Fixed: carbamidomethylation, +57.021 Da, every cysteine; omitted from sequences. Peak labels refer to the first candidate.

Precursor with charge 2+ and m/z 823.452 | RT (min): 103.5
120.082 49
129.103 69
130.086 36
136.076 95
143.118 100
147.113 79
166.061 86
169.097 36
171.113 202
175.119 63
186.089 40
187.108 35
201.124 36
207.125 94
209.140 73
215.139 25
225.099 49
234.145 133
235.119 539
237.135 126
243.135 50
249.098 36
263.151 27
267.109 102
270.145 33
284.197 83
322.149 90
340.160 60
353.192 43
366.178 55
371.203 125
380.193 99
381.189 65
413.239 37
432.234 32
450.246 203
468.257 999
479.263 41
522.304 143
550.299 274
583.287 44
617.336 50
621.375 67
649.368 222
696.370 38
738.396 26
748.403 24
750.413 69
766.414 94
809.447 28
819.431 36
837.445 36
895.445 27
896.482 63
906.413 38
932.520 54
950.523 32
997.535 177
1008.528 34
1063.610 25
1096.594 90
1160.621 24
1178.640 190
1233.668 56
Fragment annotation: 147.11 = y1+ +K; 234.15 = y2+ +S; 371.20 = y3+ +H; 468.26 = y4+ +P; 583.29 = y5+ +D; 696.37 = y6+ +L; 809.45 = y7+ +L; 896.48 = y8+ +S; 997.54 = y9+ +T; 1096.59 = y10+ +V; 1233.67 = y11+ +H; 617.34 = y11++; 738.40 = y13++ +LE; 171.11 = b2+ +AV; 284.20 = b3+ +L; 413.24 = b4+ +E; 550.30 = b5+ +H; 649.37 = b6+ +V; 750.41 = b7+ +T; 837.45 = b8+ +S; 950.52 = b9+ +L; 1063.61 = b10+ +L; 1178.64 = b11+ +D; 129.10 = y1-H2O+; 130.09 = y1-NH3+; 353.19 = y3-H2O+; 450.25 = y4-H2O+; 819.43 = b8-H2O+; 932.52 = b9-H2O+; 1160.62 = b11-H2O+; 143.12 = a2+; 522.30 = a5+; 621.38 = a6+; 201.12 = internal-VT; 207.13 = internal-PH-CO; 209.14 = internal-HV-CO; 215.14 = internal-LE-CO; 225.10 = internal-HS; 235.12 = internal-PH; 237.14 = internal-HV; 243.14 = internal-LE; 249.10 = internal-EH-H2O; 267.11 = internal-EH; 322.15 = internal-PHS; 366.18 = internal-EHV; 380.19 = internal-LEH; 479.26 = internal-VLEH
Potential peptides:
- AVLEHVTSLLDPHSK	0.99
Modified residues: none
Formula: C73H120N20O23
Monoisotopic mass: 1644.8835 Da
Matched intensity: 86%
Protein: V-type proton ATPase 116 kDa subunit a 3 (vha-6, G5EGP4)
Location: 130-144
Measured neutral mass: 1644.889 Da
Order taken from the database: A1-V2

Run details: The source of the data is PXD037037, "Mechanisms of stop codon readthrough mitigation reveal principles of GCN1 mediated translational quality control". The study covers Caenorhabditis elegans and Homo sapiens. The protein sample was treated with trypsin for digestion. Instrument and fragmentation method: Q Exactive HF, HCD.